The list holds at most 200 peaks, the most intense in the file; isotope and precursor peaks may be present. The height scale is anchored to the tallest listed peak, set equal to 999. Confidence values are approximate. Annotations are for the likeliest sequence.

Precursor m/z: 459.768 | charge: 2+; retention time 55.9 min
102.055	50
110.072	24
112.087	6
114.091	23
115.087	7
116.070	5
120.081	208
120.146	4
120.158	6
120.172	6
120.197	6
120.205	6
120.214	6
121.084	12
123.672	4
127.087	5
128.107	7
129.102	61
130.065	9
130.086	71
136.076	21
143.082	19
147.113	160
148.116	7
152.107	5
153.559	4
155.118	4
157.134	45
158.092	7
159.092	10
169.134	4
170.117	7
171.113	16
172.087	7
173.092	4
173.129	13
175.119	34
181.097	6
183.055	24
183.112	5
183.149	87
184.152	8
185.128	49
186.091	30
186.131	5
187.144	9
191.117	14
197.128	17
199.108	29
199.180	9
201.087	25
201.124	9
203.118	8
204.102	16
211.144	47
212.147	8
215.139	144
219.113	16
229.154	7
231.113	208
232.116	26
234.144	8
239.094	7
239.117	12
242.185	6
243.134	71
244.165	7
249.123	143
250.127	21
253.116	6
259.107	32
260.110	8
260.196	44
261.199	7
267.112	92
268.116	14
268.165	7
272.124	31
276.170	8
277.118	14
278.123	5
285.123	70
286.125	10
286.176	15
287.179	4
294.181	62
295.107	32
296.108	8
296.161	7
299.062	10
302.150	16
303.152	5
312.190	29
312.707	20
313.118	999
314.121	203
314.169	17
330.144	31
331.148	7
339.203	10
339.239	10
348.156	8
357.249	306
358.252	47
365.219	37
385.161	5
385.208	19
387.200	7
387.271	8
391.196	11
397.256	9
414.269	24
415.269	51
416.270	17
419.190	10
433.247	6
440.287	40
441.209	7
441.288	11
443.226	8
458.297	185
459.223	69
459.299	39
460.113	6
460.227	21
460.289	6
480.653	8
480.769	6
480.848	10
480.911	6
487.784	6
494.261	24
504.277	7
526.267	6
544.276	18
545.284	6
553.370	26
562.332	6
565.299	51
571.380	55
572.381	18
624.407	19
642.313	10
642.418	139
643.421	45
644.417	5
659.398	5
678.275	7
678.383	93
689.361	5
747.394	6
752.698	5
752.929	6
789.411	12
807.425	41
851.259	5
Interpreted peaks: 147.113 is y1 +K; 260.196 is y2 +I; 357.249 is y3 +P; 571.380 is y5 +LT; 642.418 is y6 +A; 277.118 is b2 +EF; 348.156 is b3 +A; 129.102 is y1-H2O; 130.086 is y1-NH3; 242.185 is y2-H2O; 339.239 is y3-H2O; 440.287 is y4-H2O; 553.370 is y5-H2O; 624.407 is y6-H2O; 312.707 is y6-H2O++; 259.107 is b2-H2O; 330.144 is b3-H2O; 443.226 is b4-H2O; 544.276 is b5-H2O; 102.055 is a1; 249.123 is a2; 268.165 is internal-ALT-H2O; 286.176 is internal-ALT; 294.181 is internal-LTP-H2O; 312.190 is internal-LTP; 433.247 is internal-FALT; 120.081 is imm(F); 148.116 is y1 iso1; 250.127 is a2 iso1; 260.110 is b2-H2O iso1; 261.199 is y2 iso1; 278.123 is b2 iso1; 287.179 is internal-ALT iso1; 331.148 is b3-H2O iso1; 358.252 is y3 iso1; 441.288 is y4-H2O iso1; 545.284 is b5-H2O iso1; 572.381 is y5 iso1; 643.421 is y6 iso1
Match: EFALTPIK
ID confidence: almost certain, 98%
Mods: none
Explained intensity: 33%
Bond coverage: 5 of 7
Protein's organism: Drosophila melanogaster
Order taken from the database: E1-F2, L4-T5

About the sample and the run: The sample was sourced from Drosophila melanogaster. The proteins had been digested by trypsin. Fragmentation by HCD; spectra measured on Q Exactive.